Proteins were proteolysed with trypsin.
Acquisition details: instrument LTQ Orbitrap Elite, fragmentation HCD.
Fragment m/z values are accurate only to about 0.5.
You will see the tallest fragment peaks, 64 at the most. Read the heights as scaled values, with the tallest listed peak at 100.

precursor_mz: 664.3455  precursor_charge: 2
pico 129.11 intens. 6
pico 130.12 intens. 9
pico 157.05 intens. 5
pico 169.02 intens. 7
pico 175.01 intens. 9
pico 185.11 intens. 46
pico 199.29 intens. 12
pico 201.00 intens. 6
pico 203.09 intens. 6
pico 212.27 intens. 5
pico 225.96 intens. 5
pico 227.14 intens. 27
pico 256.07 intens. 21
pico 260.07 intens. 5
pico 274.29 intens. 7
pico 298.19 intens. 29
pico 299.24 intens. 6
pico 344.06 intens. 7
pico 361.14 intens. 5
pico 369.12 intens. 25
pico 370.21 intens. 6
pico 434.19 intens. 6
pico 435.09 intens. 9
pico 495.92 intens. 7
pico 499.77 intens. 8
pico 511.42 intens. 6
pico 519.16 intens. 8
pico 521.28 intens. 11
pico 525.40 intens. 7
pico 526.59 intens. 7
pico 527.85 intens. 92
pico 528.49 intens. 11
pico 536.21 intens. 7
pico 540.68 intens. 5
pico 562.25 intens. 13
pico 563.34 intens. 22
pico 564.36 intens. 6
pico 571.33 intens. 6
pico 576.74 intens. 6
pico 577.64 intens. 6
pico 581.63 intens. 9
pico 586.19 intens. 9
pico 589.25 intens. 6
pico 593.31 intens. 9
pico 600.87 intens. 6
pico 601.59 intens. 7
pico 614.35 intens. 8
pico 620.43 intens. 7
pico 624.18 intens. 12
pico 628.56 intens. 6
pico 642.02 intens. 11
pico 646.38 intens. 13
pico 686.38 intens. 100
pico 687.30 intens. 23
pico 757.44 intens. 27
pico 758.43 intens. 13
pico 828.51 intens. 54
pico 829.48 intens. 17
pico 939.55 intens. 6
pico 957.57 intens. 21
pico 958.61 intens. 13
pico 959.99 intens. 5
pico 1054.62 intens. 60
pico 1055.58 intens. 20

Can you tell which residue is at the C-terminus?
R = arginine.

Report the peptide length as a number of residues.
13 residues long.

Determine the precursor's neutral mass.
1326.676 Da, where the mass equals 2 times (m/z − 1.00728).

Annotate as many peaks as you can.
361.14 [y3 +SVR], 589.25 [y5 +VE], 686.38 [y6 +P], 757.44 [y7 +A], 828.51 [y8 +A], 957.57 [y9 +E], 1054.62 [y10 +P], 527.85 [y10^2], 563.34 [y11^2 +A], 203.09 [b2 +TT], 157.05 [y1-18], 185.11 [b2-18], 256.07 [b3-18], 175.01 [y1 or a2], 687.30 [y6 M+1], 758.43 [y7 M+1], 829.48 [y8 M+1], 958.61 [y9 M+1], 1055.58 [y10 M+1]

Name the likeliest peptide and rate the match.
{"TTAPEAAPVESVR": "99%"}

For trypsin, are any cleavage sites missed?
No missed cleavages.